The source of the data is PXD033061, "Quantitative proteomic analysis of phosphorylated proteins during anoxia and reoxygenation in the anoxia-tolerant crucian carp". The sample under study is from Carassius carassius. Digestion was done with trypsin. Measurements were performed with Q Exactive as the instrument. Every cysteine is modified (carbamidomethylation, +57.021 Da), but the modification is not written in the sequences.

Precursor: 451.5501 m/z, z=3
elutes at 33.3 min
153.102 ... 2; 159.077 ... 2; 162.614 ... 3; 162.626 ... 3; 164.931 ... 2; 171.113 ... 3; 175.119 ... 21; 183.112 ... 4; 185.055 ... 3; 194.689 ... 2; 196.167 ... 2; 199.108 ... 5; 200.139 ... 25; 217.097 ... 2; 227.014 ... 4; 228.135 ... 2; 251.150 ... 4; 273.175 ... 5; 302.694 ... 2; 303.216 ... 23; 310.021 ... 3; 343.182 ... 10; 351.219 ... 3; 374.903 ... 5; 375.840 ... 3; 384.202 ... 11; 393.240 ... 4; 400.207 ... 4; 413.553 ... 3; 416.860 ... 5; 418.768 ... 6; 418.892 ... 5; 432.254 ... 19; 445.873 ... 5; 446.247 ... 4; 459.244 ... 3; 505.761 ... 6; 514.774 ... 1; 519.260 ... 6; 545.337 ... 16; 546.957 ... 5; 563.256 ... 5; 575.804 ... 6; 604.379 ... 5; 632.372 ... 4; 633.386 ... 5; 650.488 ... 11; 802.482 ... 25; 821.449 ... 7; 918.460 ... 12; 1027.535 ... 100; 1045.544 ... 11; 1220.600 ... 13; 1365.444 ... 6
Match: NIHS[+79.9663]FELEKR
Conf.: secure, 99%
Calculated mass: 1351.6286 Da | Intensity explained: 56% | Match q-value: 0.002
Peak identities:
mz,ion
175.119,y1
200.139,a2
228.135,b2
251.150,int IH
273.175,y4^2
303.216,y2
375.840,y8^3
418.892,precursor-98^3
432.254,y3
445.873,precursor-17^3
545.337,y4
563.256,y8^2
821.449,y6
1027.535,y8-98
1220.600,y9-18